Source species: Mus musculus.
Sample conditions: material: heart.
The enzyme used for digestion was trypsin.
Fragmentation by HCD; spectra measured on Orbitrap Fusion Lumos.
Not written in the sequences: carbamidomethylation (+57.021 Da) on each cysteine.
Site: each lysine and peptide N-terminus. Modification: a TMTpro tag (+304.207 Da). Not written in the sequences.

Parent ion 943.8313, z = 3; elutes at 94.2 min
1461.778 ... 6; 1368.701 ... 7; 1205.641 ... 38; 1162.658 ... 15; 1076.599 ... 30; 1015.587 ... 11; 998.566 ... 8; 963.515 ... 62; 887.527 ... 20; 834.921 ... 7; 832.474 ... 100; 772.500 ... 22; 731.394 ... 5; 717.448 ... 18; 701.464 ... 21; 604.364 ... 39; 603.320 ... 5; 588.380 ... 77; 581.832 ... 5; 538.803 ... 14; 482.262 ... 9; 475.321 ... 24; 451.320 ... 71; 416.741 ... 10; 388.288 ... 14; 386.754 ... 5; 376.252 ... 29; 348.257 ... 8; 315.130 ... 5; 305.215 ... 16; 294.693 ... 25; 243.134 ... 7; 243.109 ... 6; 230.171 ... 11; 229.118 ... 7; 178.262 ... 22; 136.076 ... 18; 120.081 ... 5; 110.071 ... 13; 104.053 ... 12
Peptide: AVELDMLEYGNQFQDALHK
Certainty: 99%
Modifications: only the fixed ones; Precursor error: +2.0 ppm; Bonds covered: 16 of 18; Taxon: Mus musculus
Explained peaks: 832.47 b5; 588.38 y2; 451.32 y1; 963.52 b6; 604.36 b3; 1205.64 b8; 1076.60 b7; 376.25 b1; 294.69 y2 2+; 475.32 b2; 772.50 y4; 701.46 y3; 887.53 y5; 136.08 imm(Y); 717.45 b4; 305.22 tag ion; 1162.66 y7; 110.07 imm(H); 104.05 imm(M); 1015.59 y6; 998.57 y6-NH3; 348.26 a1; 229.12 internal VE; 1368.70 b9; 243.13 internal EL; 243.11 internal NQ; 1461.78 y10; 581.83 y7 2+; 731.39 y10 2+; 386.75 y4 2+; 315.13 internal QDA; 120.08 imm(F)